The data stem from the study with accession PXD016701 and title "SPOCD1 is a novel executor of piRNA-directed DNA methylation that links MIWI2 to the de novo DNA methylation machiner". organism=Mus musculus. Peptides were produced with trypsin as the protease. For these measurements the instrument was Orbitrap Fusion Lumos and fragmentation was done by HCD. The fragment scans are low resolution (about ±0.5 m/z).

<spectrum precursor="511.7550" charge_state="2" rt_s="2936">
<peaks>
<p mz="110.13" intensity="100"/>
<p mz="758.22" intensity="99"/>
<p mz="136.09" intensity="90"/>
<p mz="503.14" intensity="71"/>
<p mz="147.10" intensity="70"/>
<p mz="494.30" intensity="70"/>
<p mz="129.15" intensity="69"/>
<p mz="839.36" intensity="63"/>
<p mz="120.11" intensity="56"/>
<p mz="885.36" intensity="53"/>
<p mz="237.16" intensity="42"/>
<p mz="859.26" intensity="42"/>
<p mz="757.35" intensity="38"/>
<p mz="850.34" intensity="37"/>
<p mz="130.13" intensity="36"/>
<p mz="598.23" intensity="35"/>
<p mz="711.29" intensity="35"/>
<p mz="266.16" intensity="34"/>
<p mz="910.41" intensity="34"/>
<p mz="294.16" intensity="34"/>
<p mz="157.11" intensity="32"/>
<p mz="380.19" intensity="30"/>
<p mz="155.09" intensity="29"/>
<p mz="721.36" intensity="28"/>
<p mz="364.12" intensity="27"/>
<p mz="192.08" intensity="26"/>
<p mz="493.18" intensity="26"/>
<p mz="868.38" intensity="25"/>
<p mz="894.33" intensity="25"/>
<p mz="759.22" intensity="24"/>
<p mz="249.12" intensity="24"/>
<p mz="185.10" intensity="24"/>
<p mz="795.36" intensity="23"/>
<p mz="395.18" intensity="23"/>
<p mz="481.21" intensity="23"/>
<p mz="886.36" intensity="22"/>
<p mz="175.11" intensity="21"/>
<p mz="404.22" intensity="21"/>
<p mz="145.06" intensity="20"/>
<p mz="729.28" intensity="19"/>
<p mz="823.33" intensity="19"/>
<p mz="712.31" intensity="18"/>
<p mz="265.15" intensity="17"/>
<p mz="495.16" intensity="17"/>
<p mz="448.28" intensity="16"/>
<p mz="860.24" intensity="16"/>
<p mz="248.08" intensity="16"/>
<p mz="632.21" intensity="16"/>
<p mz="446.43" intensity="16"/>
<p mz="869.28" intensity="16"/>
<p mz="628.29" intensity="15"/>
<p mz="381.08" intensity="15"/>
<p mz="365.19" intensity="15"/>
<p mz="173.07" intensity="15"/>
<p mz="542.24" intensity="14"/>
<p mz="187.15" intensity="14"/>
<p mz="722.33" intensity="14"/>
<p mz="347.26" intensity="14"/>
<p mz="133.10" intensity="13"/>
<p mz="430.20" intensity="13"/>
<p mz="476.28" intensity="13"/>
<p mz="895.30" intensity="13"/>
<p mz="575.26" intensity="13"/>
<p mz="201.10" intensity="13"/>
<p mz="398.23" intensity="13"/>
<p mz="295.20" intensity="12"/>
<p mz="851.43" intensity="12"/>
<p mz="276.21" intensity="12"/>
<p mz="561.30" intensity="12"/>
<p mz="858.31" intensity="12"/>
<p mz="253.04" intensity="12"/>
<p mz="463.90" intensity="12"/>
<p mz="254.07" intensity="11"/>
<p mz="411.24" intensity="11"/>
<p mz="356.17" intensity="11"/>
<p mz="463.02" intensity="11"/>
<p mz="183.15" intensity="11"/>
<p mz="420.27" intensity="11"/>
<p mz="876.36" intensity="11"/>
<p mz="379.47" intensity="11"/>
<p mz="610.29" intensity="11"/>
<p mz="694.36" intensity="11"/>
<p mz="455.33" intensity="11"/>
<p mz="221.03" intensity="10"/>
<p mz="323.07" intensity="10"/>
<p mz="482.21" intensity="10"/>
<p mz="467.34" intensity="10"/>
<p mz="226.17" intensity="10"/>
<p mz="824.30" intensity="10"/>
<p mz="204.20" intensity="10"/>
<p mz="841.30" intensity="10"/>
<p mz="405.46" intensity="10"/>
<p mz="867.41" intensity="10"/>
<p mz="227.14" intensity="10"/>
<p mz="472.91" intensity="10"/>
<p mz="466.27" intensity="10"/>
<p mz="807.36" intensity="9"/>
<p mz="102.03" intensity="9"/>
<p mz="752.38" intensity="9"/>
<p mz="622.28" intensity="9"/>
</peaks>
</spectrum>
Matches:
1. HQNTFTFK [99%]
Modifications: none
Formula: C47H67N13O13
Calculated mass: 1021.4981 Da
Precursor mass error: -2.6 ppm
Cleavages seen: 7 of 7
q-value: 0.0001
Neutral mass: 1021.495 Da
Interpreted peaks:
y1	147.10
y1-H2O	129.15
immonium F	120.11
y7	885.36
y6	757.35
b6-H2O	711.29
b2	266.16
y2	294.16
b3	380.19
y7-NH3	868.38
b2-NH3	249.12
y3	395.18
b4	481.21
y7 isotope	886.36
b6	729.28
b2-H2O	248.08
y7-NH3 isotope	869.28
b5	628.29
y4	542.24
b7	876.36
b5-H2O	610.29
y7-H2O	867.41